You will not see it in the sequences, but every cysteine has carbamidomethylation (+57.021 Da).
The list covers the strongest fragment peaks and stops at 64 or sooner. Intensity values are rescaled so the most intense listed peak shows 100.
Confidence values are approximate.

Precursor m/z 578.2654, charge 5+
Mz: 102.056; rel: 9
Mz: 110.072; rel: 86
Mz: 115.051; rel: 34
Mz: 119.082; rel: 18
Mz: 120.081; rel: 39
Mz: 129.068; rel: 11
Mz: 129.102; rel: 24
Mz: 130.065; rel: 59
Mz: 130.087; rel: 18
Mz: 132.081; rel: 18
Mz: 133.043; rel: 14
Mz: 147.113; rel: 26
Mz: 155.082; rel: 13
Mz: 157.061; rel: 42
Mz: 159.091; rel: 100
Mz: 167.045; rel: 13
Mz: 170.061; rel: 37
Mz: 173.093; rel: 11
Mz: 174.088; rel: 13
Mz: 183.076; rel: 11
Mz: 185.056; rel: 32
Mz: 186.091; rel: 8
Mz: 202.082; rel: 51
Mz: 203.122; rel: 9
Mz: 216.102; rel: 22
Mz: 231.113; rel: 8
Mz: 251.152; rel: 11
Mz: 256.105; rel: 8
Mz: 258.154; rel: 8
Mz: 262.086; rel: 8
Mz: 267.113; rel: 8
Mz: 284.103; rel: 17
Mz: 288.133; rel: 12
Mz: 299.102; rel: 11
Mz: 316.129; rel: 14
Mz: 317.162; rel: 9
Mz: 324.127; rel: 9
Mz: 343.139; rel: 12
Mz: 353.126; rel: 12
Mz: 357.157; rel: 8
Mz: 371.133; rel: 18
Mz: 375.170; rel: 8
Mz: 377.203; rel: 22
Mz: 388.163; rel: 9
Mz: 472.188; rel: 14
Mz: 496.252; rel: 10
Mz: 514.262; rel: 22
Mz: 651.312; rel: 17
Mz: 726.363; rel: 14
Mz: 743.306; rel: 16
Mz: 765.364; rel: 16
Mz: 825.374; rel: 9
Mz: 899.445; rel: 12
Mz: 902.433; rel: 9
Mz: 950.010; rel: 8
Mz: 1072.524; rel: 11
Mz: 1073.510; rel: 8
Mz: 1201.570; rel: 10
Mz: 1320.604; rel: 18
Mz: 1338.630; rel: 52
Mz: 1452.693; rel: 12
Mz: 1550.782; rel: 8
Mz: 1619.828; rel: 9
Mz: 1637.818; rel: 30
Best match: SNWEAGNT[Dehydrated]FTCSVLHEGLHNHHTEK (30%) or SNWEAGNTFT[Dehydrated]CSVLHEGLHNHHTEK (30%) or SNWEAGNTFTCS[Dehydrated]VLHEGLHNHHTEK (15%) or SNWE[Dehydrated]AGNTFTCSVLHEGLHNHHTEK (5%) or none of these (20%)
The peaks do not settle the modification site.
Ions assigned (top candidate):
Mz: 102.056; rel: 9; annotation: immonium E
Mz: 110.072; rel: 86; annotation: immonium H
Mz: 115.051; rel: 34; annotation: ?
Mz: 119.082; rel: 18; annotation: ?
Mz: 120.081; rel: 39; annotation: immonium F
Mz: 129.068; rel: 11; annotation: ?
Mz: 129.102; rel: 24; annotation: y1-H2O
Mz: 130.065; rel: 59; annotation: ?
Mz: 130.087; rel: 18; annotation: y1-NH3
Mz: 132.081; rel: 18; annotation: ?
Mz: 133.043; rel: 14; annotation: immonium C(cam)
Mz: 147.113; rel: 26; annotation: y1
Mz: 155.082; rel: 13; annotation: ?
Mz: 157.061; rel: 42; annotation: ?
Mz: 159.091; rel: 100; annotation: immonium W
Mz: 167.045; rel: 13; annotation: ?
Mz: 170.061; rel: 37; annotation: ?
Mz: 173.093; rel: 11; annotation: ?
Mz: 174.088; rel: 13; annotation: a2
Mz: 183.076; rel: 11; annotation: ?
Mz: 185.056; rel: 32; annotation: b2-NH3
Mz: 186.091; rel: 8; annotation: ?
Mz: 202.082; rel: 51; annotation: b2
Mz: 203.122; rel: 9; annotation: ?
Mz: 216.102; rel: 22; annotation: ?
Mz: 231.113; rel: 8; annotation: internal T[Dehydrated]F
Mz: 251.152; rel: 11; annotation: internal LH
Mz: 256.105; rel: 8; annotation: ?
Mz: 258.154; rel: 8; annotation: ?
Mz: 262.086; rel: 8; annotation: internal TC
Mz: 267.113; rel: 8; annotation: ?
Mz: 284.103; rel: 17; annotation: ?
Mz: 288.133; rel: 12; annotation: internal WE-CO
Mz: 299.102; rel: 11; annotation: ?
Mz: 316.129; rel: 14; annotation: internal WE
Mz: 317.162; rel: 9; annotation: y5-H2O²⁺
Mz: 324.127; rel: 9; annotation: ?
Mz: 343.139; rel: 12; annotation: ?
Mz: 353.126; rel: 12; annotation: ?
Mz: 357.157; rel: 8; annotation: ?
Mz: 371.133; rel: 18; annotation: b3-NH3
Mz: 375.170; rel: 8; annotation: ?
Mz: 377.203; rel: 22; annotation: y3
Mz: 388.163; rel: 9; annotation: b3
Mz: 472.188; rel: 14; annotation: ?
Mz: 496.252; rel: 10; annotation: y4-H2O
Mz: 514.262; rel: 22; annotation: y4
Mz: 651.312; rel: 17; annotation: ?
Mz: 726.363; rel: 14; annotation: y12²⁺
Mz: 743.306; rel: 16; annotation: ?
Mz: 765.364; rel: 16; annotation: y6
Mz: 825.374; rel: 9; annotation: ?
Mz: 899.445; rel: 12; annotation: ?
Mz: 902.433; rel: 9; annotation: ?
Mz: 950.010; rel: 8; annotation: ?
Mz: 1072.524; rel: 11; annotation: y9
Mz: 1073.510; rel: 8; annotation: ?
Mz: 1201.570; rel: 10; annotation: y10
Mz: 1320.604; rel: 18; annotation: ?
Mz: 1338.630; rel: 52; annotation: y11
Mz: 1452.693; rel: 12; annotation: ?
Mz: 1550.782; rel: 8; annotation: y13
Mz: 1619.828; rel: 9; annotation: ?
Mz: 1637.818; rel: 30; annotation: y14

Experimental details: Organism(s): Rattus norvegicus. Conditions of this sample: material: primary hippocampal neurons, immunoprecipitate; time: 10 days in vitro. Protein cleavage by trypsin. The instrument in this experiment was Q Exactive HF-X. The software merged each recognised isotope cluster into one peak at charge 1.